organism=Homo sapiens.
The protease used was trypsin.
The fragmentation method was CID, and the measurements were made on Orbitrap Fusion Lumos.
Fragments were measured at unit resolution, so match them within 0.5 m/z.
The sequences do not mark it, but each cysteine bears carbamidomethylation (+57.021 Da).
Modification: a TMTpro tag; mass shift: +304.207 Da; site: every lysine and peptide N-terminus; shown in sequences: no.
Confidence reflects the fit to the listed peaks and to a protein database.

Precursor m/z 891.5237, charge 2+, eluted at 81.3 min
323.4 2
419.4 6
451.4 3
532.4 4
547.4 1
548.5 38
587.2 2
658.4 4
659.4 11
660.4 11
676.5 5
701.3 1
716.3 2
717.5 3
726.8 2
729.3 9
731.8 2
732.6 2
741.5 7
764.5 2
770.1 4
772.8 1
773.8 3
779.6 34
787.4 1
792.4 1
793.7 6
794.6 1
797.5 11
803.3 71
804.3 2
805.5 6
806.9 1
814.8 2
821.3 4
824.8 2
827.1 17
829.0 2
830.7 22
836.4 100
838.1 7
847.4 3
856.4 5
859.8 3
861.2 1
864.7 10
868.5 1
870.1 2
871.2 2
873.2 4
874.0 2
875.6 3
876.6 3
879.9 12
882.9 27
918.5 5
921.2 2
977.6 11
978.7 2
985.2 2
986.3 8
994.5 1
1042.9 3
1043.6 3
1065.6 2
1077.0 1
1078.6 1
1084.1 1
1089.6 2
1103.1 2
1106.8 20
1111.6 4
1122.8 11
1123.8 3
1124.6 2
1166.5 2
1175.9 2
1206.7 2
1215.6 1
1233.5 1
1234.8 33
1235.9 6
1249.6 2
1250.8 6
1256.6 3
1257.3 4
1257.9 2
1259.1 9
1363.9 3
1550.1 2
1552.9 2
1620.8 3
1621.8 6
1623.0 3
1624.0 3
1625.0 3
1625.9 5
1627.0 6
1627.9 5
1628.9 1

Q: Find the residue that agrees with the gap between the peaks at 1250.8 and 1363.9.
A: The interval measures 113.1 and matches leucine or isoleucine (L/I), residue mass 113.1.

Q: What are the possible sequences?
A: NLQGFLEQPK
Certainty: high, 99%

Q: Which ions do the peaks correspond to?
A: 419.4 = b1, 451.4 = y1, 532.4 = b2, 548.5 = y2, 659.4 = y3-NH3, 676.5 = y3, 717.5 = b4, 805.5 = y4, 864.7 = b5, 882.9 = precursor-H2O²⁺, 918.5 = y5, 977.6 = b6, 978.7 = b6 13C, 1106.8 = b7, 1122.8 = y7, 1123.8 = y7 13C, 1234.8 = b8, 1235.9 = b8 13C, 1250.8 = y8, 1363.9 = y9

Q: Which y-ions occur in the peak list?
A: y1, y2, y3, y4, y5, y7, y8 and y9.